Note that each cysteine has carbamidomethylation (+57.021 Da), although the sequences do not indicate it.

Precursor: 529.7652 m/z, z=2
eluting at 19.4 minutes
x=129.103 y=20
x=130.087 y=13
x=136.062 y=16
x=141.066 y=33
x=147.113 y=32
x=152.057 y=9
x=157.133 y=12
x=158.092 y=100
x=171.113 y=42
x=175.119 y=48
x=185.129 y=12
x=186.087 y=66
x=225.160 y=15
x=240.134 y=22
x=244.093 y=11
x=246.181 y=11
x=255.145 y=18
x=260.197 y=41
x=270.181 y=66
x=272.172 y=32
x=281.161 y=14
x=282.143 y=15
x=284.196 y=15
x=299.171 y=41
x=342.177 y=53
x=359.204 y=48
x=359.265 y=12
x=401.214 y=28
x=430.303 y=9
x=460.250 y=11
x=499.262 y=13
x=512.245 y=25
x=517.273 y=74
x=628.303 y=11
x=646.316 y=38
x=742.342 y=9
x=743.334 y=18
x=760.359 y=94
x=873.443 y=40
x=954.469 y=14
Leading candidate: NALNEGTPSR
Confidence: 99%
Explained intensity: 61%; Bonds covered: 7 of 9; Taxon: Proteus mirabilis; Neutral mass: 1057.516 Da
Peak annotations: 158.09 [a2] | 760.36 [y7] | 517.27 [y5] | 186.09 [b2] | 342.18 [y3-NH3] | 359.20 [y3] | 175.12 [y1] | 299.17 [b3] | 873.44 [y8] | 646.32 [y6] | 743.33 [y7-NH3] | 282.14 [b3-NH3] | 281.16 [b3-H2O] | 499.26 [y5-H2O] | 157.13 [AL-CO internal] | 185.13 [AL internal] | 460.25 [y4] | 628.30 [y6-H2O] | 244.09 [NE internal] | 742.34 [y7-H2O]

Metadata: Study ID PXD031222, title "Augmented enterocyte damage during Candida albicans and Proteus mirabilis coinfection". Species listed for the study: Candida albicans and Proteus mirabilis HI4320. Recorded for this sample: strain: HI4320; medium: KBM cell culture medium; treatment: none (unconditioned medium); time: 5 h. Digestion enzyme: trypsin. Spectra were acquired on Q Exactive HF.